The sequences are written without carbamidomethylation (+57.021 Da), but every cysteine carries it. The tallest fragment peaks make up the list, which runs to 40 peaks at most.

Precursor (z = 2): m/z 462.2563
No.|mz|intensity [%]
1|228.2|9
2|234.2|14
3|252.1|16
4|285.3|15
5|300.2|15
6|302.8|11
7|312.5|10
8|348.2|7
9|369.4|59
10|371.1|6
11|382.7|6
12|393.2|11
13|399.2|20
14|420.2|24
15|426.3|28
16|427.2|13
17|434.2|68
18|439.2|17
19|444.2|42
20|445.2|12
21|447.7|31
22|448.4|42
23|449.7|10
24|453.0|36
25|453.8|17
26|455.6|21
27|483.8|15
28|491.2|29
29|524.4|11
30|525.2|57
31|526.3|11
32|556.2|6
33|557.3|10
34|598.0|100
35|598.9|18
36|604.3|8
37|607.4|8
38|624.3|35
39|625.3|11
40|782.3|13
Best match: ADIVVNHR
Posterior probability: 99%
Modifications: none; Molecular formula: C39H66N14O12; Monoisotopic mass: 922.4985 Da; Matched intensity: 32%; Backbone bonds with an ion: 4 of 7; From protein: Alpha-amylase (CHLRE_08g362450v5, A0A2K3DGK5); Protein positions: 389-396; Species: Chlamydomonas reinhardtii; Cleavage: one end was not made by the enzyme
Matched peaks:
b(3)	300.2
y(6)++	369.4
a(4)	371.1
b(4)	399.2
y(3)	426.3
precursor-H2O++	453.0
y(4)	525.2
y(4) M+1	526.3
y(5)-NH3	607.4
y(5)	624.3
y(5) M+1	625.3

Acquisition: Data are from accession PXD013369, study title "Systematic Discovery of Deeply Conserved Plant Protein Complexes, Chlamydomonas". Sample source (organism): Chlamydomonas reinhardtii. Recorded for this sample: run type: fraction series; material: whole cells; fraction: 50. Protease: trypsin. How were the ions fragmented? By CID. Fragment masses are of low resolution, good to about 0.5 m/z.